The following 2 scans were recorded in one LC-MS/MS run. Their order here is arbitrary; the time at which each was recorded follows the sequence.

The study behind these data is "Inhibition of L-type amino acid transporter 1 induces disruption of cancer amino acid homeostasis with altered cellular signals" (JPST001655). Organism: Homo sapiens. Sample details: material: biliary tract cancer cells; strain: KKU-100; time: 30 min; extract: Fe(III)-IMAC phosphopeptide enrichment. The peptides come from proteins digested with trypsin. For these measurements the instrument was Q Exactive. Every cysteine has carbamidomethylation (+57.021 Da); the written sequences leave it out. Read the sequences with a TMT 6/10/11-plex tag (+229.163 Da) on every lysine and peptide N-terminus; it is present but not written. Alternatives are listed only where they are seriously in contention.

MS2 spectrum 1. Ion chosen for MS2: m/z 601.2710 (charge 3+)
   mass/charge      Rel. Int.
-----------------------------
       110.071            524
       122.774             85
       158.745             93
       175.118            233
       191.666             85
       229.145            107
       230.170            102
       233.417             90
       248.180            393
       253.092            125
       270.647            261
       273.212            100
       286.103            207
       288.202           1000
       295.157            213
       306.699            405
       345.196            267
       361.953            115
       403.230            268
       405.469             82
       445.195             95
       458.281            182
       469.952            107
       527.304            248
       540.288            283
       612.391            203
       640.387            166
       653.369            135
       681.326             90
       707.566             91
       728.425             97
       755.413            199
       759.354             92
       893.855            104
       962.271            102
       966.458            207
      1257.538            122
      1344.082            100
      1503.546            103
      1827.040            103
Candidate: DIS(ph)LDS(ph)ELHDLR [0.99]
Peak identities:
  175.12 y1
  288.20 y2
  403.23 y3
  540.29 y4
  270.65 y4^2+
  653.37 y5
  345.20 b1
  458.28 b2
  966.46 y8-H3PO4
  527.30 b3-H3PO4
  640.39 b4-H3PO4
  755.41 b5-H3PO4
  253.09 int HD
  110.07 imm H
  230.17 tag ion
RT: 82.3 min

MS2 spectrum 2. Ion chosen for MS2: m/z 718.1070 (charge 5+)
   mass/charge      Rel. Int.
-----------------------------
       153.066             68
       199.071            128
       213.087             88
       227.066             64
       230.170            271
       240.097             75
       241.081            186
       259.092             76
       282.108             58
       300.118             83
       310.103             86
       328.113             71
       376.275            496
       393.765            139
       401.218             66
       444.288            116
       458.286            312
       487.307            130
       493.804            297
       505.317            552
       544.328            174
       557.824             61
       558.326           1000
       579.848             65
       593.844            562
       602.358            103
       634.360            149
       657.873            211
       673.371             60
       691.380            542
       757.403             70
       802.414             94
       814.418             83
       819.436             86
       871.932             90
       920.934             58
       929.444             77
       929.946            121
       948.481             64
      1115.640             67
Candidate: KAQEAEAQS(ph)EDDDEDT(ph)EEEQGEEK [0.99]
Peak identities:
  376.28 y1
  505.32 y2
  634.36 y3
  691.38 y4
  819.44 y5
  948.48 y6
  393.77 b3^2+
  458.29 b4^2+
  493.80 b5^2+
  1115.64 b6
  558.33 b6^2+
  593.84 b7^2+
  657.87 b8^2+
  487.31 y2-H2O
  673.37 y4-H2O
  802.41 y5-NH3
  401.22 y5-H2O^2+
  814.42 b11-H3PO4^2+
  871.93 b12-H3PO4^2+
  929.44 b13-H3PO4^2+
  241.08 int EE-H2O
  259.09 int EE
  230.17 tag ion
  929.95 b13-H3PO4^2+ M+1
RT: 47.0 min